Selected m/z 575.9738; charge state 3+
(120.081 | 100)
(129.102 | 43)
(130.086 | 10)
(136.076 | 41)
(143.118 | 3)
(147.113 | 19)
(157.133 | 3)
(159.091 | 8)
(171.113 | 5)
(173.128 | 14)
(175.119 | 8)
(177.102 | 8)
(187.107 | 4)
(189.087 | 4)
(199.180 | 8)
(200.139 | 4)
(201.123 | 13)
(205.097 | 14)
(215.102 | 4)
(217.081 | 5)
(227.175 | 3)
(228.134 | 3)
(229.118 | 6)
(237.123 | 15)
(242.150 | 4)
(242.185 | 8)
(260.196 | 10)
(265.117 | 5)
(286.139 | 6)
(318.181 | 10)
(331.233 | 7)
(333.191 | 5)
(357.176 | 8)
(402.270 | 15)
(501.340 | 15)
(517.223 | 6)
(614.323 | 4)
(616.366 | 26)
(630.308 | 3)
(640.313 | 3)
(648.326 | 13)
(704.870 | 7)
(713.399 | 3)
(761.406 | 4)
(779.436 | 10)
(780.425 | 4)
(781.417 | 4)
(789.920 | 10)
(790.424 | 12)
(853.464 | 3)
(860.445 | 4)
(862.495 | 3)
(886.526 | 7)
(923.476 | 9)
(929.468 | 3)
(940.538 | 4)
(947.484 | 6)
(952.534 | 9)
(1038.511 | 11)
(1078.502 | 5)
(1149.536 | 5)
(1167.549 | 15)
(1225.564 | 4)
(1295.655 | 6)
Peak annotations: 147.113 -> y_1+ +K; 260.196 -> y_2+ +I; 331.233 -> y_3+ +A; 402.270 -> y_4+ +A; 501.340 -> y_5+ +V; 616.366 -> y_6+ +D; 779.436 -> y_7+ +Y; 923.476 -> y_9+ +GS; 1038.511 -> y_10+ +D; 1167.549 -> y_11+ +E; 1295.655 -> y_12+ +K; 648.326 -> y_12++; 704.870 -> y_13++ +I; 761.406 -> y_14++ +I; 789.920 -> y_15++ +G; 205.097 -> b_2+ +FG; 318.181 -> b_3+ +I; 860.445 -> b_8+; 947.484 -> b_9+ +S; 1225.564 -> b_11+ +YD; 129.102 -> y_1-H2O+; 130.086 -> y_1-NH3+; 242.185 -> y_2-H2O+; 1149.536 -> y_11-H2O+; 781.417 -> y_15-NH3++; 929.468 -> b_9-H2O+; 177.102 -> a_2+; 143.118 -> internal GI-CO; 171.113 -> internal GI; 187.107 -> internal DV-CO; 199.180 -> internal II-CO; 215.102 -> internal DV; 227.175 -> internal II; 242.150 -> internal VAA; 286.139 -> internal DVA; 357.176 -> internal DVAA; 120.081 -> imm F; 136.076 -> imm Y; 790.424 -> y_15++ iso1
Proposed sequence: FGIIKEDGSYDVAAIK, confident
Mods: none
Formula: C79H124N18O25
Theoretical neutral mass: 1724.8985 Da
Precursor mass error: +0.6 ppm
Share of listed intensity explained: 77%
Backbone bonds with an ion: 15 of 15
Source protein: Putative odorant binding protein 28 (OBP28, G8B1N3)
Location: 61-76
Species: Nasonia vitripennis

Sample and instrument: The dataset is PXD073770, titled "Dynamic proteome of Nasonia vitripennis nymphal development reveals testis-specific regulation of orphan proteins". The sample originates from Nasonia vitripennis. Digested with trypsin. Spectra from Q Exactive HF.